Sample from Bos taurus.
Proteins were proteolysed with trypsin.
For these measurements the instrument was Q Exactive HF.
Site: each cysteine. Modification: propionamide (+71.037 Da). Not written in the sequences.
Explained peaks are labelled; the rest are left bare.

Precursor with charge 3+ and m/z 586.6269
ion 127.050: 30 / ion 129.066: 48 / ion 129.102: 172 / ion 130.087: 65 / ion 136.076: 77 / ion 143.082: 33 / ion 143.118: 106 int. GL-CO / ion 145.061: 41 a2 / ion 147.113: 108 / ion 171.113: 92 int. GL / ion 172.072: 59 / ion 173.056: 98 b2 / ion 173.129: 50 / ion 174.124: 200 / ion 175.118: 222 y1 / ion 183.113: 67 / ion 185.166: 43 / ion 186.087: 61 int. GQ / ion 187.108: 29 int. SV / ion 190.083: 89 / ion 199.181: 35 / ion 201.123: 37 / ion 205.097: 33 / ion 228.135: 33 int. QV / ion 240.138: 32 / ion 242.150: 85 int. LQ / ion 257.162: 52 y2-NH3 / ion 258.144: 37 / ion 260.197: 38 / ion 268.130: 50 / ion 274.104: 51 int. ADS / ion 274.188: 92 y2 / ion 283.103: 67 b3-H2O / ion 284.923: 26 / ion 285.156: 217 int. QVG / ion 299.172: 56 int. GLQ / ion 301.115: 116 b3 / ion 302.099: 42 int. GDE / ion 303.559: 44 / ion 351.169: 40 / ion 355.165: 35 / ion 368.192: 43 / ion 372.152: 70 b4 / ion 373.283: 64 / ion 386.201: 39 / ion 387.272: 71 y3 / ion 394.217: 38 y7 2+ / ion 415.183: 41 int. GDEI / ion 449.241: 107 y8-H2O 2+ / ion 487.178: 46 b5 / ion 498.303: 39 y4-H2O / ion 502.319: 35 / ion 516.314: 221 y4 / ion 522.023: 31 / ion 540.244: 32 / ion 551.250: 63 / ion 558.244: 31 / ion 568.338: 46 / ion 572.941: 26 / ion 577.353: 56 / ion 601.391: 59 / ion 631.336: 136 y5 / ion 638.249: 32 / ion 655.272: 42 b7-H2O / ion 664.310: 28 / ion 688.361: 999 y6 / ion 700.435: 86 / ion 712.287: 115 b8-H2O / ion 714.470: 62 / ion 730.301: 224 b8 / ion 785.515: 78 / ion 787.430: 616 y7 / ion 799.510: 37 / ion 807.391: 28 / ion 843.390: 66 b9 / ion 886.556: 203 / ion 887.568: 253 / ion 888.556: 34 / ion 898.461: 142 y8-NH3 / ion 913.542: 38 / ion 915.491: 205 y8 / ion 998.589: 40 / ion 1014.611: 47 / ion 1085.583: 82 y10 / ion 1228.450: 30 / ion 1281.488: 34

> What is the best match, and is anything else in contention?
DGQADSVGLQVGDEIVR
Probability: 99%

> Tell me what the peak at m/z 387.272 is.
At m/z 387.272 the ion is y3, which denotes the last 3 residues (IVR), charge 1+.